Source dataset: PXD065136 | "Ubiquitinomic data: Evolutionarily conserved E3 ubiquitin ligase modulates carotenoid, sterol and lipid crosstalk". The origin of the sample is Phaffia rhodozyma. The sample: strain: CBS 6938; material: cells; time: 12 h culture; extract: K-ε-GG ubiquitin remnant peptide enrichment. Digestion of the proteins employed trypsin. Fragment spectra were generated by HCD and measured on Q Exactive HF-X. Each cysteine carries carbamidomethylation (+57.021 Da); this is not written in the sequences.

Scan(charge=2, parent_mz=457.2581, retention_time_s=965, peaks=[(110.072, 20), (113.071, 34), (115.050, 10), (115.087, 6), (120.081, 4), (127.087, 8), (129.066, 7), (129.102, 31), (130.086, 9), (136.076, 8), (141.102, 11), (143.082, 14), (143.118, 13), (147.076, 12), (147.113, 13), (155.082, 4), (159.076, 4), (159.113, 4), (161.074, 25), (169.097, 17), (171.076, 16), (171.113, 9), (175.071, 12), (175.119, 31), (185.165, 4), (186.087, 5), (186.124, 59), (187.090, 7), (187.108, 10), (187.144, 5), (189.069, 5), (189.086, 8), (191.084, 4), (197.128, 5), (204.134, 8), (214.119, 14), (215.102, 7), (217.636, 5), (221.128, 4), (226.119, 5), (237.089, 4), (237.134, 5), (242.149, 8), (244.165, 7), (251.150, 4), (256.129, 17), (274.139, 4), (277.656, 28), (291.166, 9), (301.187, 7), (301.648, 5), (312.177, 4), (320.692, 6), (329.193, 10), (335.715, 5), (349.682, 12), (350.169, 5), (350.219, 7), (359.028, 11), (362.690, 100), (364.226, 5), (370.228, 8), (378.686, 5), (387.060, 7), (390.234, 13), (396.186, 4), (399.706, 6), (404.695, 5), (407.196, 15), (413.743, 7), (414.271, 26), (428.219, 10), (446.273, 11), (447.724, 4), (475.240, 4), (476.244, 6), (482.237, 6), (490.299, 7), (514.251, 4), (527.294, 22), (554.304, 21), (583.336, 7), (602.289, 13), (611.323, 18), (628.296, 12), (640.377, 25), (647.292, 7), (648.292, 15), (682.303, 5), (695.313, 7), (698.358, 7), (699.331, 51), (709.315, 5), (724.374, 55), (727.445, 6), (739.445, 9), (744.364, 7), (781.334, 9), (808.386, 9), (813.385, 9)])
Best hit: SSVLHVGSK
How sure: near certain
Competing matches: none close
PTMs: none
Chemical formula: C39H68N12O13
Calculated monoisotopic mass: 912.5029 Da
Mass error: -1.3 ppm
Intensity explained: 19%
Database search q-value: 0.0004
Protein: Uncharacterized protein (A0A0F7SJB3)
Protein positions: 38-46
Precursor neutral mass: 912.502 Da
What each peak is:
147.113 → y1
291.166 → y3
390.234 → y4
527.294 → y5
640.377 → y6
320.692 → y6 2+
739.445 → y7
370.228 → y7 2+
413.743 → y8 2+
175.071 → b2
274.139 → b3
312.177 → b6 2+
129.102 → y1-H2O
130.086 → y1-NH3
187.108 → y4-NH3 2+
256.129 → b3-H2O
147.076 → a2
110.072 → imm. H